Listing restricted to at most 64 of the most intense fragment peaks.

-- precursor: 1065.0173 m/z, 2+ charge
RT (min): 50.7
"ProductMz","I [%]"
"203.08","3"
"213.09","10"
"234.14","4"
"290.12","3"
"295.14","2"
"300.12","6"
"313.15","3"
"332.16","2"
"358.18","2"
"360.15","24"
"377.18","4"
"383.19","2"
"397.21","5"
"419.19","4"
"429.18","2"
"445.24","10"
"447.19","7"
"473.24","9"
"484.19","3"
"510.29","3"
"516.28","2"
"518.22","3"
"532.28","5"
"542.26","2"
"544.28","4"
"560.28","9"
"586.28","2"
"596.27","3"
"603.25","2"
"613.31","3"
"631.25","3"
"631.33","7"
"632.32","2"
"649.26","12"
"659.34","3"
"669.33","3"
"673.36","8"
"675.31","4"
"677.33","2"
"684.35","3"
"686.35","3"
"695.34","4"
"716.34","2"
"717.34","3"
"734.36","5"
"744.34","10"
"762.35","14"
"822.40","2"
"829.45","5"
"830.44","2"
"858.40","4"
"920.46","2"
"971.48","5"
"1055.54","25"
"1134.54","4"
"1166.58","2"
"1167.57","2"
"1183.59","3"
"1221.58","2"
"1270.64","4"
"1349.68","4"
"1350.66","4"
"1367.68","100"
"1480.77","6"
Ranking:
1. AMSPDFIPSQPEGVYLYSK 99%
Molecular formula: C98H145N21O30S | Calculated monoisotopic mass: 2128.0187 Da | Mass error: +0.6 ppm | Bond coverage: 12 of 18 | Protein's organism: Homo sapiens | Precursor neutral mass: 2128.020 Da
Ion assignments:
- 203.08: b2
- 213.09: int PD
- 234.14: y2
- 290.12: b3
- 295.14: int PSQ-H2O
- 300.12: int SPD
- 313.15: int PSQ
- 360.15: int PDF
- 383.19: int PEGV
- 397.21: y3
- 445.24: int FIPS
- 447.19: int SPDF
- 473.24: int PDFI
- 484.19: b5-H2O
- 510.29: y4
- 596.27: int PSQPEG
- 631.25: b6-H2O
- 649.26: b6
- 659.34: int PEGVYL
- 673.36: y5
- 684.35: y12++
- 734.36: a7
- 744.34: b7-H2O
- 762.35: b7
- 829.45: y7
- 920.46: y16++
- 1055.54: y9
- 1166.58: y10-NH3
- 1167.57: y10-NH3 13C
- 1183.59: y10
- 1270.64: y11
- 1349.68: y12-H2O
- 1350.66: y12-NH3
- 1367.68: y12
- 1480.77: y13

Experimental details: Source species: Homo sapiens. Fragmentation: HCD.